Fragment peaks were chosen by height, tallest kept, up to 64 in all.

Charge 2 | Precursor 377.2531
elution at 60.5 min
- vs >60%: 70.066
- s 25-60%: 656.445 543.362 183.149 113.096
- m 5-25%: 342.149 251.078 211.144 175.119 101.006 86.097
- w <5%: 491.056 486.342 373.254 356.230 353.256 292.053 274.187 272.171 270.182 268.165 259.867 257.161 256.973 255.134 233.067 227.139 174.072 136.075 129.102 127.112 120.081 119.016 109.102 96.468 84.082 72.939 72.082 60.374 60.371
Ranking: {"PLGLVVR": "very high, 99%"}
Calculated mass: 752.4909 Da
Error: +1.0 ppm
Bond coverage: 6 of 6
Source protein: Translocon-associated protein subunit alpha (WBGene00204471, A0A2A6CC55)
Species: Pristionchus pacificus
Order taken from the database: none
Labelled peaks: 70.066 = imm(P), 72.082 = imm(V), 86.097 = imm(L/I), 175.119 = y1, 183.149 = a2, 211.144 = b2, 257.161 = y2-NH3, 268.165 = b3, 270.182 = int GLV, 274.187 = y2, 356.230 = y3-NH3, 373.254 = y3, 486.342 = y4, 543.362 = y5, 656.445 = y6

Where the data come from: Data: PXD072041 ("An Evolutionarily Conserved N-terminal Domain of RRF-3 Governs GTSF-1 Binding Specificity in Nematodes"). Organisms in this study: Caenorhabditis briggsae and Pristionchus pacificus. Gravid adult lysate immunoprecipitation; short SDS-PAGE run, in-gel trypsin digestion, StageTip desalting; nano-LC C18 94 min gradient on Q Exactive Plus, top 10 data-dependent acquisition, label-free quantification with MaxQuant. Proteolysis was carried out with trypsin. Spectra from Q Exactive Plus, fragmentation method HCD.